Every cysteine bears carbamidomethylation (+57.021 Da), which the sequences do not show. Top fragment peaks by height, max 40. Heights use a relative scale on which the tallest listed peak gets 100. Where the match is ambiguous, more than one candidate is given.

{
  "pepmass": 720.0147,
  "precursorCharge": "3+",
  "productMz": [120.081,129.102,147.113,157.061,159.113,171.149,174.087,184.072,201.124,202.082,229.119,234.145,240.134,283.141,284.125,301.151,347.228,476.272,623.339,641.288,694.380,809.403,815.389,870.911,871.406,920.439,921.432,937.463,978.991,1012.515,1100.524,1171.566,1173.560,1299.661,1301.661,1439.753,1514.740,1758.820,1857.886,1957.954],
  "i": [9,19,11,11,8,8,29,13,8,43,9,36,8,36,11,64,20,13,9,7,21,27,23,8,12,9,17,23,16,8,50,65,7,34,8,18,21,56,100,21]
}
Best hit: NSVVEDSQKAYQDAFEISK [near certain]
PTMs: none
Precursor error: -0.1 ppm
Intensity explained: 85%
Backbone bonds with an ion: 16 of 18
Order not shown by the fragments: N1-S2, S7-Q8
Peak annotations: 1857.886: y16 | 1171.566: y10 | 301.151: b3 | 1758.820: y15 | 1100.524: y9 | 202.082: b2 | 283.141: b3-H2O | 234.145: y2 | 1299.661: y11 | 174.087: a2 | 809.403: y7 | 937.463: y8 | 815.389: y14²⁺ | 1514.740: y13 | 694.380: y6 | 347.228: y3 | 129.102: y1-H2O | 476.272: y4 | 184.072: b2-H2O | 871.406: y15-NH3²⁺ | 284.125: b3-NH3 | 147.113: y1 | 229.119: internal VE | 920.439: y8-NH3 | 623.339: y5 | 120.081: F immonium | 870.911: y15-H2O²⁺ | 201.124: internal IS

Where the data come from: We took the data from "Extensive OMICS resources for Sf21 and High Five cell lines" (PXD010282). Species in the dataset: Spodoptera frugiperda and Trichoplusia ni. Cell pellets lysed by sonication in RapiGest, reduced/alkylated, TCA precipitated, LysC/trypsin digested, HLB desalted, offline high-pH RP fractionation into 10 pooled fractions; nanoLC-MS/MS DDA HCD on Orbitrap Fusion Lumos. Sample details: strain: High Five; material: cells; extract: tryptic peptides, high pH reversed-phase prefractionated; method: MaxQuant Andromeda peak list, HCD FTMS. Protein digestion was performed with trypsin. These are deconvoluted peaks, so an ion of higher charge, the precursor included, can appear at its 1+ m/z.